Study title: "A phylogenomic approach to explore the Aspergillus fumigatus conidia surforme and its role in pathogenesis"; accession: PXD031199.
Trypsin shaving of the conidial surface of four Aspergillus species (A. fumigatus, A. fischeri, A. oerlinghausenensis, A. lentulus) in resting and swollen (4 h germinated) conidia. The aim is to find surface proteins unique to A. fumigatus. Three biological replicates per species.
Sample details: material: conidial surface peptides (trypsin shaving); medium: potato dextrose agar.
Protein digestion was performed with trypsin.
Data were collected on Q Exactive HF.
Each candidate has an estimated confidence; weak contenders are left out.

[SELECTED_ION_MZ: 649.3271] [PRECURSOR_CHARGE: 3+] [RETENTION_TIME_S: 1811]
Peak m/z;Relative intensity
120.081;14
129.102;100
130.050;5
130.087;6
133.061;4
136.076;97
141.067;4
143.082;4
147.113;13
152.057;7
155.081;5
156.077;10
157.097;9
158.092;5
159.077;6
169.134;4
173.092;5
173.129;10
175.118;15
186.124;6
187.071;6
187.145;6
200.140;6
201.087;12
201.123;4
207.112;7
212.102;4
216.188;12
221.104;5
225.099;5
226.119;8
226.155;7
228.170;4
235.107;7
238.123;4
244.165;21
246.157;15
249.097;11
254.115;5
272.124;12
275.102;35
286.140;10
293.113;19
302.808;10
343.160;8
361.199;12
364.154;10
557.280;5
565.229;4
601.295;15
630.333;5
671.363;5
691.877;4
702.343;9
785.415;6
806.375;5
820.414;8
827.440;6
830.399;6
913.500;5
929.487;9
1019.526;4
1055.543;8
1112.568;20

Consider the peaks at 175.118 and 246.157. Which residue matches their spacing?
For a gap of 71.039, the match is alanine (A), with residue mass 71.037.

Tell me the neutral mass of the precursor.
Evaluating 3 × (m/z − 1.00728) gives 1944.959 Da.

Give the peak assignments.
175.118 is y1 +R, 246.157 is y2 +A, 601.295 is y5 +PEE, 702.343 is y6 +T, 830.399 is y7 +Q, 1055.543 is y9 +PK, 1112.568 is y10 +G, 691.877 is y13^2 +AAK, 827.440 is y16^2 +AEA, 130.050 is b1 +(+42.01)-S, 293.113 is b2 +Y, 364.154 is b3 +A, 158.092 is y1-NH3, 343.160 is y6-NH3^2, 275.102 is b2-H2O, 254.115 is AEA-H2O internal, 272.124 is AEA internal, 136.076 is Imm-Y

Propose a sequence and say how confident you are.
(+42.01)-SYAEAAAKGPKQTPEEAR
Assignment confidence: 0.99

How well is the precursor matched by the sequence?
The theoretical m/z is 649.3253, which gives an error of +2.7 ppm.

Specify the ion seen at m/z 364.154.
Ion b3 is the peak at m/z 364.154: the first 3 residues (SYA), charge 1+.

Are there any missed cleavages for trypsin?
2, after K8 and K11.